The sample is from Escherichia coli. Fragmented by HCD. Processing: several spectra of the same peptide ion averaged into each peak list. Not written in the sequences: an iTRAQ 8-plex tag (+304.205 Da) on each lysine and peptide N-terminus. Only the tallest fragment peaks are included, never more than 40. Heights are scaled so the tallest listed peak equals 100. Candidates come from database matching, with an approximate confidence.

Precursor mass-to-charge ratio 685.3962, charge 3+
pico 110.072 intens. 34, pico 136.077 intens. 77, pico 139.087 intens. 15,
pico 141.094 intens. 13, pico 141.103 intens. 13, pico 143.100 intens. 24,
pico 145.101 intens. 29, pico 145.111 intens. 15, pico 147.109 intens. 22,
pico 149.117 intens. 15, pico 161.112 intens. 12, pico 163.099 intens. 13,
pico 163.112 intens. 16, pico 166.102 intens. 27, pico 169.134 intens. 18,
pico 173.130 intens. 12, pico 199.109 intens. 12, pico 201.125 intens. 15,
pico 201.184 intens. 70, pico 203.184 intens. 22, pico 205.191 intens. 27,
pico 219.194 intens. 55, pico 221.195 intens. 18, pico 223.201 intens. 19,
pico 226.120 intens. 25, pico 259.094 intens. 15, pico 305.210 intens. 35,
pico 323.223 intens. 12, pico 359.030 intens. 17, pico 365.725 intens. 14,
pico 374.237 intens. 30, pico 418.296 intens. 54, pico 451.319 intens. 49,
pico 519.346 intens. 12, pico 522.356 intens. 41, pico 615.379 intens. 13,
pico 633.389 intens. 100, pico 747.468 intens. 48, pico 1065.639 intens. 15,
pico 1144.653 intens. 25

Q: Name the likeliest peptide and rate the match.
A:
1. ITNPVSLDYPQAK, 99%

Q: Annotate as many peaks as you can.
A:
136.08  imm. Y
173.13  internal SL-CO
201.13  internal SL
226.12  internal PQ
305.21  cleaved tag
365.73  y_4-NH3^2
374.24  y_4^2
418.30  b_1
451.32  y_1
519.35  b_2
522.36  y_2
615.38  b_3-H2O
633.39  b_3
747.47  y_4
1144.65  b_8